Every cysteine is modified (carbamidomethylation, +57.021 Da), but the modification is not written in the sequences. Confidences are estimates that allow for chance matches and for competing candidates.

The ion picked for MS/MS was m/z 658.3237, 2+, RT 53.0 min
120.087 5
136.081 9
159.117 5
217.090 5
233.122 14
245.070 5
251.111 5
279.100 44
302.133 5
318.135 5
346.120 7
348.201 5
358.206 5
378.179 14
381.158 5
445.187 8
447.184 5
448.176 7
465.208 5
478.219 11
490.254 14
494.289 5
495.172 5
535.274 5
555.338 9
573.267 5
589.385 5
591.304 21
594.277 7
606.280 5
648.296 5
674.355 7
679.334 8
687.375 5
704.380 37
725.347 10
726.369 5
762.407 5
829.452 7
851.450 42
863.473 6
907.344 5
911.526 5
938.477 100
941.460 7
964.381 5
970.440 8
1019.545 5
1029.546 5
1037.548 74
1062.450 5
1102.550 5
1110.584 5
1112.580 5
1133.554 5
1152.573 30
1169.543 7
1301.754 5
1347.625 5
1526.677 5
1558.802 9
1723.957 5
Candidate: YDVSFITDEVK
Conf.: 0.99
Modified residues: none
Elemental formula: C60H90N12O21
Precursor mass error: -1.1 ppm
Share of listed intensity explained: 57%
Bond coverage: 8 of 10
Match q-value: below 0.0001
What each peak is: 279.100 (b2); 302.133 (internal DVS); 447.184 (b4-H2O); 490.254 (y4); 591.304 (y5); 704.380 (y6); 725.347 (b6); 851.450 (y7); 938.477 (y8); 1019.545 (y9-H2O); 1037.548 (y9); 1152.573 (y10); 1169.543 (b10)

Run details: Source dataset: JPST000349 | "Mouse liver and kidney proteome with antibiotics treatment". Source species: Mus musculus. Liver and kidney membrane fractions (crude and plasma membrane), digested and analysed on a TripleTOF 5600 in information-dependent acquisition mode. Enzyme used for proteolysis: trypsin. MS instrument: TripleTOF 5600.